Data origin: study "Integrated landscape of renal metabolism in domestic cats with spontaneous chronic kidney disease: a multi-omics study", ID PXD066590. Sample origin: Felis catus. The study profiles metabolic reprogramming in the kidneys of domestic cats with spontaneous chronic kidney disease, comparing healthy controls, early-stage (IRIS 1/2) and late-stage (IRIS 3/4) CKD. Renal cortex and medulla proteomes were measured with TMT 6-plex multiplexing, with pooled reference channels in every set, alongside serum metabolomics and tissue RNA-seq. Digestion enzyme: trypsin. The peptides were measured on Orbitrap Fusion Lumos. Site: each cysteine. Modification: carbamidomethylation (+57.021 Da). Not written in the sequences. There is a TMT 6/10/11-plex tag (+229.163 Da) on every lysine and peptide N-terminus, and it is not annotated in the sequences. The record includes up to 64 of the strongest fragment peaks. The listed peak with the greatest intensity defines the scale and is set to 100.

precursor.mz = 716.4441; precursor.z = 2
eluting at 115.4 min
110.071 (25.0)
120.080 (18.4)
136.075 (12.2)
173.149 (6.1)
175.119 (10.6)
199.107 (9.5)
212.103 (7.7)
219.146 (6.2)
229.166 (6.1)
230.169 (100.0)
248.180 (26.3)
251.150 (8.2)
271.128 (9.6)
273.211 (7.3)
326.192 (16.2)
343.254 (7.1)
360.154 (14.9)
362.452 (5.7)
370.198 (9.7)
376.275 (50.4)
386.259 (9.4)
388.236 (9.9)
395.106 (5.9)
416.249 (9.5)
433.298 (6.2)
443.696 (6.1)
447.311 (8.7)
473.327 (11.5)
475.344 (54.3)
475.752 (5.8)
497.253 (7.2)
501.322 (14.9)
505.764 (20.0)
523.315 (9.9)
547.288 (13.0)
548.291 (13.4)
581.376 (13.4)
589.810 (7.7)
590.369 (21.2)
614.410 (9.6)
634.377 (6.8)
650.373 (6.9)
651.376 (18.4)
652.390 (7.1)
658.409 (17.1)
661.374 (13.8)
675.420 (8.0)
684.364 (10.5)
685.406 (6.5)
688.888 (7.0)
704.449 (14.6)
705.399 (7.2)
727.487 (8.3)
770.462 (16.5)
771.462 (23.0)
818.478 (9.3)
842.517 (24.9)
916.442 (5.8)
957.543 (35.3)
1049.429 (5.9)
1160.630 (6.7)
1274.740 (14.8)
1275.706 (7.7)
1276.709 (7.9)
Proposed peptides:
1) ASLLIDN(+0.98)VK (prob. 99%)
Modifications: deamidation on N7; Chemical formula: C59[13C]8H116N12[15N]2O19; Monoisotopic mass: 1430.8750 Da; Intensity explained: 40%; Backbone bonds with an ion: 7 of 8; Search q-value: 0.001; Taxon: Felis catus; Neutral mass: 1430.874 Da; Order not fixed by the main ion series: A1-S2
Peak assignments: tag ion 230.169; a1 273.211; y1 376.275; b2 388.236; a3 473.327; y2 475.344; b3 501.322; y3 590.369; b4 614.410; y4 705.399; b5 727.487; y5 818.478; b6 842.517; b7 957.543